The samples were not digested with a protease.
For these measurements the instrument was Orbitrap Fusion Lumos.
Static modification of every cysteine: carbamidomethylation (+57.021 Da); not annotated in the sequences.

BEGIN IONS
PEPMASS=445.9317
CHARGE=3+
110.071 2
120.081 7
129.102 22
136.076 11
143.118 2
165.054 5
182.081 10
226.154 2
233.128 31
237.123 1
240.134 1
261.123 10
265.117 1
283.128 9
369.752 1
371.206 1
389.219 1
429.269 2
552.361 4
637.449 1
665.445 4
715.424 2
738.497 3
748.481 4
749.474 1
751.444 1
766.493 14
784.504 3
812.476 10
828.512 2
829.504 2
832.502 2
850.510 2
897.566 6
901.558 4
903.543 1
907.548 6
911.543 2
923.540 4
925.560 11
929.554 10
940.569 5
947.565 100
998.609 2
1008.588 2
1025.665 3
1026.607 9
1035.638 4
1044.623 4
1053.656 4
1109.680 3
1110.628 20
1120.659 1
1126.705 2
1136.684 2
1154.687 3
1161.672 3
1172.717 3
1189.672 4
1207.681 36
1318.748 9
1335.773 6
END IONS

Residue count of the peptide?
11 residues.

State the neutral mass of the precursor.
Neutral mass = 3 × (m/z − 1.00728) = 1334.773 Da.

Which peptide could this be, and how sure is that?
KPYPVRAKITY
How sure: firm, 99%
Alternative assignments: n/a

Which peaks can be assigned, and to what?
y8 at 947.565, y10 at 1207.681, int. PY-28 at 233.128, y9 at 1110.628, immonium Y at 136.076, y8-18 at 929.554, b7 at 812.476, int. PY at 261.123, y1 at 182.081, y2 at 283.128, p at 1335.773, b8 at 940.569, y10-18 at 1189.672, int. PVRAKI at 665.445, b8-17 at 923.540, b9 at 1053.656, b9-18 at 1035.638, int. PVRAK at 552.361, a9 at 1025.665, y7 at 850.510, b10-18 at 1136.684, y7-18 at 832.502, b2 at 226.154, y2-18 at 265.117, b3 at 389.219, y6 at 751.444, b3-18 at 371.206

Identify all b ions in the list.
b2, b3, b7, b8 and b9.

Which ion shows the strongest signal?
m/z 947.565 is labelled y8, which refers to the last 8 residues (PVRAKITY), charge 1+.